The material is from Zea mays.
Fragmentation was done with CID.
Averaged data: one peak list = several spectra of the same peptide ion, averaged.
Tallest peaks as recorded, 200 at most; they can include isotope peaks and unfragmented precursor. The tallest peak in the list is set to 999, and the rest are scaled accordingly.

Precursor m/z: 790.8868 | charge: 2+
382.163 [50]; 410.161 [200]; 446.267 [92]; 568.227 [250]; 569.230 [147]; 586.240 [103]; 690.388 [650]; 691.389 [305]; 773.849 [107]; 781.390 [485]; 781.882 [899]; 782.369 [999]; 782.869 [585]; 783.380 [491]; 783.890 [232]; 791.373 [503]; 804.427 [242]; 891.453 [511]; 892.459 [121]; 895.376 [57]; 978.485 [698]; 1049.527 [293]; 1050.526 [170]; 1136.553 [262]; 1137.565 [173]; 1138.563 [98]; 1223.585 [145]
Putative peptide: QQTSSASSNPFSAIR
ID confidence: 99%
Modified residues: none
Molecular formula: C65H105N21O25
Calculated monoisotopic mass: 1579.7590 Da
Matched intensity: 80%
Order taken from the database: Q1-T3, P10-F11, S12-R15
Annotation:
446.267,y4
690.388,y6
804.427,y7
891.453,y8
978.485,y9
1049.527,y10
1136.553,y11
1223.585,y12
586.240,b6-NH3
781.882,prec-H2O^2+
782.369,prec-NH3^2+
691.389,y6 13C
782.869,prec-NH3^2+ 13C
783.380,prec-NH3^2+ 13C2
783.890,prec-NH3^2+ 13C3
892.459,y8 13C
1050.526,y10 13C
1137.565,y11 13C
1138.563,y11 13C2